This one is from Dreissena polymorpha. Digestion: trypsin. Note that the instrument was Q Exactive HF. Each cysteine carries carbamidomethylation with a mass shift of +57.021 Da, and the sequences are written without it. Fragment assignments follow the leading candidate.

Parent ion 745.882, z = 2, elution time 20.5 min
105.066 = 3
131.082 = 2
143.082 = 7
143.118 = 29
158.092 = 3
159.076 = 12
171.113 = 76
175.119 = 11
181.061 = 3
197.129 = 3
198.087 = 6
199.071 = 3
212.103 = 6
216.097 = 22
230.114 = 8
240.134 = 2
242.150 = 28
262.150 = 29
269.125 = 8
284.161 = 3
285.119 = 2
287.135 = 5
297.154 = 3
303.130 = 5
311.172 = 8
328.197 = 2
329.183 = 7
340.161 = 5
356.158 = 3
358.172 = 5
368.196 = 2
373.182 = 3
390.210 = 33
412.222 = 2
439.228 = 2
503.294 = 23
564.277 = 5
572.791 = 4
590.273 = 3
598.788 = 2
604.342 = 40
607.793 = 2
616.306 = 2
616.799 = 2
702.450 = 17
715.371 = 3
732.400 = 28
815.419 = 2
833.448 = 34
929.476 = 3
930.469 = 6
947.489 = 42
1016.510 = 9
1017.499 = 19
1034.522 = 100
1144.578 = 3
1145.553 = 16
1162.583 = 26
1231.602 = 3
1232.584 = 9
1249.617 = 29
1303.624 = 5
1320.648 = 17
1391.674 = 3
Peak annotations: 175.119 (y1 +R); 262.150 (y2 +S); 390.210 (y3 +Q); 503.294 (y4 +L); 604.342 (y5 +T); 732.400 (y6 +Q); 833.448 (y7 +T); 947.489 (y8 +N); 1034.522 (y9 +S); 1162.583 (y10 +Q); 1249.617 (y11 +S); 1320.648 (y12 +A); 171.113 (b2 +VA); 242.150 (b3 +A); 329.183 (b4 +S); 158.092 (y1-NH3); 373.182 (y3-NH3); 715.371 (y6-NH3); 929.476 (y8-H2O); 930.469 (y8-NH3); 1016.510 (y9-H2O); 1017.499 (y9-NH3); 1144.578 (y10-H2O); 1145.553 (y10-NH3); 572.791 (y10-H2O++); 1231.602 (y11-H2O); 1232.584 (y11-NH3); 616.306 (y11-H2O++); 616.799 (y11-NH3++); 1303.624 (y12-NH3); 311.172 (b4-H2O); 439.228 (b5-H2O); 143.118 (a2); 131.082 (AS-CO internal); 143.082 (AA internal); 159.076 (AS internal); 198.087 (SQ-H2O internal); 212.103 (TQ-H2O internal); 216.097 (SQ internal); 230.114 (TQ internal); 269.125 (ASQ-H2O internal); 285.119 (SQS-H2O internal); 287.135 (ASQ internal); 303.130 (SQS internal); 358.172 (AASQ internal)
Hits:
  VAASQSNTQTLQSR: 99%
Modified residues: none
Chemical formula: C59H103N21O24
Monoisotopic mass: 1489.7485 Da
Backbone bonds with an ion: 12 of 13
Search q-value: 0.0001
Protein's organism: Dreissena polymorpha
Observed mass: 1489.749 Da
Order not shown by the fragments: V1-A2